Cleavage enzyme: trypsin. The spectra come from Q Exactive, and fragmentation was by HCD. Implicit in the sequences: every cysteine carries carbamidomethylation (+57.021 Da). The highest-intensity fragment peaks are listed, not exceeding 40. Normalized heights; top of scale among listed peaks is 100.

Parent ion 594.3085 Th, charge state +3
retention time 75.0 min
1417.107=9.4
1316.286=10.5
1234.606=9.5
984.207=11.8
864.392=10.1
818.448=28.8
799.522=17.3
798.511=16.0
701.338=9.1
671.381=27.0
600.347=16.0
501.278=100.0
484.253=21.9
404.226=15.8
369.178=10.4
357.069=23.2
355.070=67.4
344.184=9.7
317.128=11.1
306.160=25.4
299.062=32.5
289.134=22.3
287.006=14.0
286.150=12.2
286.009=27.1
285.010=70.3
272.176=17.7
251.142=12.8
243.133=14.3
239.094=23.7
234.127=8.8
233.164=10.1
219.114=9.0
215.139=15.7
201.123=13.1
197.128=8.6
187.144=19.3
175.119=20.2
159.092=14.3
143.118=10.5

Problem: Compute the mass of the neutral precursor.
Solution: 1779.904 Da, the result of (m/z minus 1.00728) times 3.

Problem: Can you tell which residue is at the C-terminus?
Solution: The residue is arginine (R).

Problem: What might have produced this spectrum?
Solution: TLEELDYVFAVPTQR (secure, 99%)

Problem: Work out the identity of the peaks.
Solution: y1 +R 175.119 | y3 +TQ 404.226 | y4 +P 501.278 | y4^2 251.142 | y5 +V 600.347 | y6 +A 671.381 | y7 +F 818.448 | b2 +TL 215.139 | b3 +E 344.184 | b6 +ELD 701.338 | b7 +Y 864.392 | y2-NH3 286.150 | y4-NH3 484.253 | b2-H2O 197.128 | a2 187.144

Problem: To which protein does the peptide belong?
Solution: Polyol transporter 1 (MMYC01_202523, A0A175W7S7), residues 572 to 586.